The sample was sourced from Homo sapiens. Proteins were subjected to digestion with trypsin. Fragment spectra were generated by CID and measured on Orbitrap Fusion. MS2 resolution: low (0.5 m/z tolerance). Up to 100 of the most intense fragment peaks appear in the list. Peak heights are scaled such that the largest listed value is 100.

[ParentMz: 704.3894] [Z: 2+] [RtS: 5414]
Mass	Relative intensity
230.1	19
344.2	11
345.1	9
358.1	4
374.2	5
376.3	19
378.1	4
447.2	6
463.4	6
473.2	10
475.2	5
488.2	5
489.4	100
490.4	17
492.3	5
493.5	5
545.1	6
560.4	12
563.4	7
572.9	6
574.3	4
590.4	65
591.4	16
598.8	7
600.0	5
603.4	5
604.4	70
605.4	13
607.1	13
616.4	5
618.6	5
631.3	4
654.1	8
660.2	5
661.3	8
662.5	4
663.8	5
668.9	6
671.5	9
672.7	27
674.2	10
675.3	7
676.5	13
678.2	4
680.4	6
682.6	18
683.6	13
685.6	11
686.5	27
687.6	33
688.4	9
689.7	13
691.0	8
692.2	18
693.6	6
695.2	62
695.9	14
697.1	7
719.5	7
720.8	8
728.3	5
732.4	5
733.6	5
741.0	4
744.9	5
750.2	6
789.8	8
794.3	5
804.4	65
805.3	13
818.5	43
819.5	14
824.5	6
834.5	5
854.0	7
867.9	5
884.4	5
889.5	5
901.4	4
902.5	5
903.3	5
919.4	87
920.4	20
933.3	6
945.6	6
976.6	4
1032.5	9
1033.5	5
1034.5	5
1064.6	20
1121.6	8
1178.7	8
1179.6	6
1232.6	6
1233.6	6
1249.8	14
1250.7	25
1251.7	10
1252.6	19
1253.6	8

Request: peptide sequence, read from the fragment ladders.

Precursor m/z 704.3894, charge 2+, neutral mass 1406.764 Da.

y fragments, read from the C-terminus, starting with one water and one proton (19.018):
y1 376.3: +357.3 = K(+229.16)
y2 489.4: +113.1 = L/I
y3 604.4: +115.0 = D
y4 719.5: +115.1 = D
y5 818.5: +99.0 = V
y7 1034.5: +216.0 = a gap consistent with D + T, or E + S
y8 1121.6: +87.1 = S
From the last y ion up to MH+: 286.2 = G with the terminal +229.16

b series (read from the N-terminus; start 1.007, a proton):
b2 374.2: +373.2 = a gap consistent with G + S, after taking off the terminal +229.16
b3 475.2: +101.0 = T
b4 590.4: +115.2 = D
b6 804.4: +214.0 = a gap consistent with D + V, or L/I + T
b7 919.4: +115.0 = D
b8 1032.5: +113.1 = L/I
From the end of the b ladder to the whole peptide (MH+, less water): 357.3 = K(+229.16)

The peptide comes out as [TMT6plex]-GSTDVDDLK[TMT6plex], calculated mass 1406.766 Da. The masses do not tell L from I, so that choice is not read from the ladders.

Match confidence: confident
Peaks accounted for:
b2: 374.2
y1: 376.3
b3: 475.2
y2: 489.4
y2 iso1: 490.4
b4: 590.4
b4 iso1: 591.4
y3: 604.4
y3 iso1: 605.4
precursor-H2O 2+: 695.2
y4: 719.5
b6: 804.4
b6 iso1: 805.3
y5: 818.5
y5 iso1: 819.5
b7-H2O: 901.4
b7: 919.4
b7 iso1: 920.4
b8: 1032.5
b8 iso1: 1033.5
y7: 1034.5
y8: 1121.6